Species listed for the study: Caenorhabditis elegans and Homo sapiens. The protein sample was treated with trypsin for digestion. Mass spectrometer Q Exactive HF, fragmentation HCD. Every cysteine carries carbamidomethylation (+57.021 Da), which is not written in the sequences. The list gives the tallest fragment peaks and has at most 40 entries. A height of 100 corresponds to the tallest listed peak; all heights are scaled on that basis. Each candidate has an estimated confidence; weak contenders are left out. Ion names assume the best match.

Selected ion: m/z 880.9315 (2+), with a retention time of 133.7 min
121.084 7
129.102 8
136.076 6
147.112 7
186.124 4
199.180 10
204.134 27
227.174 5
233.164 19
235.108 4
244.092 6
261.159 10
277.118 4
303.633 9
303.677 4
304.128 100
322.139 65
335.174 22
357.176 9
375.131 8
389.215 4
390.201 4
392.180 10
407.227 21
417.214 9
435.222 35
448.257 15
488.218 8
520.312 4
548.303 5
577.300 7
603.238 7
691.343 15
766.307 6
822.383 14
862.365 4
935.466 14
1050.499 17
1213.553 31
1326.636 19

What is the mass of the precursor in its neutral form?
1759.848 Da; that is (m/z − 1.00728) times 2.

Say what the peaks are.
* 147.112 = y1 +K
* 204.134 = y2 +G
* 335.174 = y3 +M
* 448.257 = y4 +L
* 577.300 = y5 +E
* 691.343 = y6 +N
* 822.383 = y7 +M
* 935.466 = y8 +I
* 1050.499 = y9 +D
* 1213.553 = y10 +Y
* 1326.636 = y11 +I
* 322.139 = b3 +SSF
* 435.222 = b4 +I
* 548.303 = b5 +I
* 129.102 = y1-H2O
* 186.124 = y2-H2O
* 304.128 = b3-H2O
* 417.214 = b4-H2O
* 407.227 = a4
* 520.312 = a5
* 199.180 = II-CO internal
* 227.174 = II internal
* 233.164 = FI-CO internal
* 235.108 = SF internal
* 244.092 = NE internal
* 261.159 = FI internal
* 357.176 = NEL internal
* 375.131 = MNE internal
* 392.180 = IYD internal
* 488.218 = IMNE internal
* 136.076 = imm Y

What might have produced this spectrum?
SSFIIYDIMNELMGK
Certainty: 0.99
Other possibilities: none found